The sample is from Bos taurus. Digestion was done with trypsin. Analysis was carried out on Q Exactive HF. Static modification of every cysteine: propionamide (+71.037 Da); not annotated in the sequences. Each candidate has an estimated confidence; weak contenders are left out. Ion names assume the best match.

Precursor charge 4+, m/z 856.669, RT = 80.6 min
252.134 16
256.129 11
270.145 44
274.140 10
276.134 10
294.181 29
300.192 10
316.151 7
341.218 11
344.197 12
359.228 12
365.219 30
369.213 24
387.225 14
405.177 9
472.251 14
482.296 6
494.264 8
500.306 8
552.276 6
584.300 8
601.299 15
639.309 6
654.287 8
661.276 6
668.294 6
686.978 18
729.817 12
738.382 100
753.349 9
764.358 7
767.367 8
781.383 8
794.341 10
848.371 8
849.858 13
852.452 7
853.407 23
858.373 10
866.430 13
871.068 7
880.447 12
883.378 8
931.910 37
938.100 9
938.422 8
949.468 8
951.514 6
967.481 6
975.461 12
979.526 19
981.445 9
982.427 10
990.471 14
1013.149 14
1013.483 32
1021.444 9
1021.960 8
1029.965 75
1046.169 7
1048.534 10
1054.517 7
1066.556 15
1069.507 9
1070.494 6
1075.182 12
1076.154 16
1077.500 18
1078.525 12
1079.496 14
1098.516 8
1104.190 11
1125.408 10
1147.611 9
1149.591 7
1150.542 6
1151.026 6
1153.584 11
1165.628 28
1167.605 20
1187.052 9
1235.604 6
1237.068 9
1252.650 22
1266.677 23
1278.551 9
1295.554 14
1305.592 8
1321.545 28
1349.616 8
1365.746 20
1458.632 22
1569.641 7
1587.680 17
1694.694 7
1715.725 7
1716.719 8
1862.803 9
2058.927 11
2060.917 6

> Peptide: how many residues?
It has 29 residues.

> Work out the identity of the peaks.
294.181 = y2 +FK, 365.219 = y3 +A, 494.264 = y4 +E, 738.382 = y6 +PF, 853.407 = y7 +D, 990.471 = y8 +H, 1077.500 = y9 +S, 1295.554 = y10 +W[Dioxidation], 1458.632 = y11 +Y, 729.817 = y11^2, 1587.680 = y12 +E, 794.341 = y12^2, 1715.725 = y13 +Q, 858.373 = y13^2, 1862.803 = y14 +F, 931.910 = y14^2, 981.445 = y15^2 +V, 2058.927 = y16 +P, 1029.965 = y16^2, 686.978 = y16^3, 1079.496 = y17^2 +V, 1237.068 = y20^2 +TDV, 1305.592 = y21^2 +H, 975.461 = y24^3 +LNS, 1013.149 = y25^3 +L, 1046.169 = y26^3 +V, 1075.182 = y27^3 +S, 1104.190 = y28^3 +S, 387.225 = b4, 500.306 = b5 +L, 951.514 = b9, 1167.605 = b11 +TD, 584.300 = b11^2, 1266.677 = b12 +V, 1365.746 = b13 +V, 1278.551 = y10-17, 1569.641 = y12-18, 849.858 = y13-17^2, 1021.444 = y16-17^2, 1070.494 = y17-18^2, 270.145 = b3-18, 369.213 = b4-18, 482.296 = b5-18, 1149.591 = b11-18, 359.228 = a4, 256.129 = int SSV-18, 274.140 = int SSV, 276.134 = int FQ, 300.192 = int SVL, 316.151 = int TDV, 341.218 = int LLN, 344.197 = int PVF, 405.177 = int FQE, 601.299 = int PVFQE, 764.358 = int PVFQEY, 1013.483 = y25^3 13C, 1716.719 = y13 13C

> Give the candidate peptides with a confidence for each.
LSSVLLNSHTDVVPVFQEYW[Dioxidation]SHDPFEAFK (confidence 90%)

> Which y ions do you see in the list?
y2, y3, y4, y6, y7, y8, y9, y10, y11, y12, y13, y14, y15, y16, y17, y20, y21, y24, y25, y26, y27 and y28.

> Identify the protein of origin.
N-acyl-aliphatic-L-amino acid amidohydrolase (ACY1, F6REA4), residues 72 to 100.